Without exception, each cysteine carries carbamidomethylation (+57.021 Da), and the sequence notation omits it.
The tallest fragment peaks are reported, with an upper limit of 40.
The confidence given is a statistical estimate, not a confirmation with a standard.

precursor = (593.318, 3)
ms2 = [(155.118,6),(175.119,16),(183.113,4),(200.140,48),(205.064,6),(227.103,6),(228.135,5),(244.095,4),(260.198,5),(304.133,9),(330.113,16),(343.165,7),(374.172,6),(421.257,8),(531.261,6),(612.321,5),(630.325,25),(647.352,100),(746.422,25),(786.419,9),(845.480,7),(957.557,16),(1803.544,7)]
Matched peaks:
  175.119 y1 +R
  421.257 y3 +FV
  647.352 y5 +PE
  746.422 y6 +V
  531.261 b5
  630.325 b6 +V
  786.419 b8 +VG
  330.113 b3-NH3
  612.321 b6-H2O
  205.064 int. GM[+15.9949]
  227.103 int. PE
  304.133 int. VGM[+15.9949]
  374.172 int. PEF
Candidates, best first:
1. QAM[+15.9949]LAVVGM[+15.9949]VVPEFVR: 99%
PTMs: oxidation on M3 and oxidation on M9
Elemental formula: C79H132N20O22S2
Theoretical neutral mass: 1776.9266 Da
Intensity explained: 68%
Backbone bonds with an ion: 7 of 15
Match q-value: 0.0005
Protein match: Photosystem I light harvesting protein (lhcA, B8LE61)
Residues: 27-42
Measured neutral mass: 1776.932 Da
Order not fixed by the main ion series: Q1-A5, V7-G8, M9-V10, P12-E13, F14-V15

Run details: The sample: organism: Thalassiosira pseudonana; strain: CCMP1335; material: whole cells; treatment: cobalt added (no zinc); time: log phase; medium: EDTA-buffered trace metal seawater medium. Digestion protease: trypsin. Instrument used: Q Exactive.